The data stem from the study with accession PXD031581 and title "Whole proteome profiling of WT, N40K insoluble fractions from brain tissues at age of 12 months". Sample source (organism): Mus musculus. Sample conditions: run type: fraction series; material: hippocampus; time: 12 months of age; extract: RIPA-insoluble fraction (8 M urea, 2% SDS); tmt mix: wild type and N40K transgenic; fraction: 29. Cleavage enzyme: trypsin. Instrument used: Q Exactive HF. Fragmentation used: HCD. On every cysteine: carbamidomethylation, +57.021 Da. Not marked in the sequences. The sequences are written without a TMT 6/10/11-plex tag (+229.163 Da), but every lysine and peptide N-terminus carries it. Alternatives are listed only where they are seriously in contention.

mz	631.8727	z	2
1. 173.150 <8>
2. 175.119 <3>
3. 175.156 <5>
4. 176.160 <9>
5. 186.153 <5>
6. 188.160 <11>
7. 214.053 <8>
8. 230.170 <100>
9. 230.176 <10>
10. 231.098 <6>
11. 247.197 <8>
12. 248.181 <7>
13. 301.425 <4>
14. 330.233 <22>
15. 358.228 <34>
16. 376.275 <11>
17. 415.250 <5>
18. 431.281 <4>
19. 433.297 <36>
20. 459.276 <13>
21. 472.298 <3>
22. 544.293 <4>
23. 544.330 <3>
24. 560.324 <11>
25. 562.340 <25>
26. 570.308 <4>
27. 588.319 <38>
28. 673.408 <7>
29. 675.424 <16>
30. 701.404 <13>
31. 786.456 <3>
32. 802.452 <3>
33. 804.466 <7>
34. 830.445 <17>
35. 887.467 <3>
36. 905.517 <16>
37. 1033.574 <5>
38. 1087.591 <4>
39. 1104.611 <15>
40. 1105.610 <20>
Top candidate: QTEIEGK
How sure: 99%
Competing matches: nothing close
PTMs: only the fixed ones
Elemental formula: C49[13C]8H97N11[15N]2O18
Theoretical neutral mass: 1261.7284 Da
Intensity explained: 74%
Cleavages seen: 6 of 6
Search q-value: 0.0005
Protein: PALM2-AKAP2 fusion protein (Pakap, O54931)
Residues: 21-27
Taxon: Mus musculus
Measured neutral mass: 1261.731 Da
Interpreted peaks: y(1) = 376.275 | y(2) = 433.297 | y(3) = 562.340 | y(4) = 675.424 | y(5) = 804.466 | y(6) = 905.517 | b(1) = 358.228 | b(2) = 459.276 | b(3) = 588.319 | b(4) = 701.404 | b(5) = 830.445 | b(6) = 887.467 | y(3)-H2O = 544.330 | y(5)-H2O = 786.456 | b(3)-H2O = 570.308 | a(1) = 330.233 | a(2) = 431.281 | a(3) = 560.324 | a(4) = 673.408 | a(5) = 802.452 | int(TE) = 231.098 | intact tag = 230.170